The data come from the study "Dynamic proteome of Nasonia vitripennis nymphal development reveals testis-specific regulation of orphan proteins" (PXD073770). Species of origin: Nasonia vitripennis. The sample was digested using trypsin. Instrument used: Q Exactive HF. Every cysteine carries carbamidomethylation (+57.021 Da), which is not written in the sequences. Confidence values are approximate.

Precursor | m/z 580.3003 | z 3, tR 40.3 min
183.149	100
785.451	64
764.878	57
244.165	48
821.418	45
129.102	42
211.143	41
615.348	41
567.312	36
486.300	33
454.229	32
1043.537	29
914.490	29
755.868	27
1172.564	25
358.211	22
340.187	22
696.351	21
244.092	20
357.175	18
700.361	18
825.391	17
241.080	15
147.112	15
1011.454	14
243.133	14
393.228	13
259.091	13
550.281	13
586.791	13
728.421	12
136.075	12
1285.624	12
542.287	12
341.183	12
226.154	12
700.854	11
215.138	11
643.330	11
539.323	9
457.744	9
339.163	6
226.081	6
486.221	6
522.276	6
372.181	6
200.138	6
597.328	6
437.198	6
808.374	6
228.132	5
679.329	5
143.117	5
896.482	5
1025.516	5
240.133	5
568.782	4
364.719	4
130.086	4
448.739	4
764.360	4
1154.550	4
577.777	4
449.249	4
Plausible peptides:
* PLENLEEEGLEKNPK (confidence 99%)
PTMs: none
Molecular formula: C75H123N19O28
Theoretical neutral mass: 1737.8785 Da
Error: +0.3 ppm
Intensity explained: 93%
Bond coverage: 14 of 14
Observed mass: 1737.879 Da
Order not fixed by the main ion series: none
Peak identities: y1 147.112, y2 244.165, y3 358.211, y4 486.300, y5 615.348, y6 728.421, y6++ 364.719, y7 785.451, y7++ 393.228, y8 914.490, y8++ 457.744, y9 1043.537, y9++ 522.276, y10 1172.564, y10++ 586.791, y11++ 643.330, y12++ 700.361, y13++ 764.878, y14++ 821.418, b2 211.143, b3 340.187, b4 454.229, b5 567.312, b6 696.351, b7 825.391, b9 1011.454, y1-H2O 129.102, y1-NH3 130.086, y2-H2O 226.154, y3-NH3 341.183, y5-H2O 597.328, y8-H2O 896.482, y8-H2O++ 448.739, y9-H2O 1025.516, y10-H2O 1154.550, y10-H2O++ 577.777, y13-H2O++ 755.868, b4-NH3 437.198, b5-NH3 550.281, b6-NH3 679.329, b7-NH3 808.374, a2 183.149, internal NL-CO 200.138, internal LE-CO 215.138, internal EN-H2O 226.081, internal NL 228.132, internal EE-H2O 241.080, internal LE 243.133, internal EN 244.092, internal EE 259.091, internal LEN-H2O 339.163, internal LEN 357.175, internal ENLE 486.221